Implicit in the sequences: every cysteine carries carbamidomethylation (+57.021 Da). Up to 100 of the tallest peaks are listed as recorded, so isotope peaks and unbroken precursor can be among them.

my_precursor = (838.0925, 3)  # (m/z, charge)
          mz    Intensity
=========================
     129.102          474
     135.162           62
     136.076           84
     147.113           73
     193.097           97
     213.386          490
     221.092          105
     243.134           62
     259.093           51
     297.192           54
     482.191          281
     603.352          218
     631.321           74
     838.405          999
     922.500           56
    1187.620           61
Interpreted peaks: y1-H2O at 129.102, Y immonium at 136.076, y1 at 147.113, a2 at 193.097, b2 at 221.092, y5 at 603.352, b12++ at 631.321, y8 at 922.500
Sequences that fit: {"GYVKDVDDGLKAAEEVGYPVM[+15.9949]IK": "60%"}

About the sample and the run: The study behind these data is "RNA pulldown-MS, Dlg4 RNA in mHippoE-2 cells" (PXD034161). The origin of the sample is Mus musculus. Sample conditions: strain: mHippoE-2; material: hippocampal cell line lysate; extract: RNA pulldown, streptavidin-agarose, biotin elution. The enzyme used for digestion was trypsin. The peptides were measured on Q Exactive HF.